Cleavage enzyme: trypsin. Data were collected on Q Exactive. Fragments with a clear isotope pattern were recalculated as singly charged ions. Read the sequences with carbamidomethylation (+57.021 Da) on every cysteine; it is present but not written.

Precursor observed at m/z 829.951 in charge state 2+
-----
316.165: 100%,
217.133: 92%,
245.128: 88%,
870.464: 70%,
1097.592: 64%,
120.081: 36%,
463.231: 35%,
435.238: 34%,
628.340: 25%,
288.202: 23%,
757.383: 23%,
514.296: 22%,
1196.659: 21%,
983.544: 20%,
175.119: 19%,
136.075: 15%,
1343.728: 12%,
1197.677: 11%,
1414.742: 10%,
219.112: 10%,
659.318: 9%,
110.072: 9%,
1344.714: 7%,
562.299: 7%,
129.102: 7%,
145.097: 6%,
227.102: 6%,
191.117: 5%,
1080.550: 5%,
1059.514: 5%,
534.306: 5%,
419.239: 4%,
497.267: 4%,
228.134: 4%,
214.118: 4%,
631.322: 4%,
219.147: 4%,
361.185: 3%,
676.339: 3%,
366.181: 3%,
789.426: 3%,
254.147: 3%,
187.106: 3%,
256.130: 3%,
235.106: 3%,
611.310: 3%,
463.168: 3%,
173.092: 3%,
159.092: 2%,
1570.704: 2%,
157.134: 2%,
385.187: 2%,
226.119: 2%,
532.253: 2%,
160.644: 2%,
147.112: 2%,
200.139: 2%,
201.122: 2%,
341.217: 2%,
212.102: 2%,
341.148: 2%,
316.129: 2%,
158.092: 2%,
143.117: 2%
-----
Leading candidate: PFAFVNILENPEIR (0.99)
Theoretical neutral mass: 1657.8828 Da; Share of listed intensity explained: 86%; Backbone bonds with an ion: 11 of 13; Order not shown by the fragments: P1-F2, P11-E12
Marked peaks:
-----
316.165: 100% "b3",
217.133: 92% "a2",
245.128: 88% "b2",
870.464: 70% "y7",
1097.592: 64% "y9",
120.081: 36% "F immonium",
463.231: 35% "b4",
435.238: 34% "a4",
628.340: 25% "y5",
288.202: 23% "y2",
757.383: 23% "y6",
514.296: 22% "y4",
1196.659: 21% "y10",
983.544: 20% "y8",
175.119: 19% "y1",
136.075: 15% "?",
1343.728: 12% "y11",
1197.677: 11% "?",
1414.742: 10% "?",
219.112: 10% "int. FA",
659.318: 9% "b6-NH3",
110.072: 9% "?",
1344.714: 7% "?",
562.299: 7% "b5",
129.102: 7% "?",
145.097: 6% "?",
227.102: 6% "int. PE",
191.117: 5% "int. FA-CO",
1080.550: 5% "?",
1059.514: 5% "?",
534.306: 5% "a5",
419.239: 4% "?",
497.267: 4% "y4-NH3",
228.134: 4% "int. NI",
214.118: 4% "int. VN",
631.322: 4% "?",
219.147: 4% "?",
361.185: 3% "int. FVN",
676.339: 3% "b6",
366.181: 3% "int. FAF",
789.426: 3% "b7",
254.147: 3% "?",
187.106: 3% "?",
256.130: 3% "?",
235.106: 3% "?",
611.310: 3% "y5-NH3",
463.168: 3% "?",
173.092: 3% "?",
159.092: 2% "?",
1570.704: 2% "?",
157.134: 2% "?",
385.187: 2% "?",
226.119: 2% "?",
532.253: 2% "?",
160.644: 2% "?",
147.112: 2% "?",
200.139: 2% "int. NI-CO",
201.122: 2% "?",
341.217: 2% "int. NIL",
212.102: 2% "int. NP",
341.148: 2% "?",
316.129: 2% "?",
158.092: 2% "y1-NH3",
143.117: 2% "?"
-----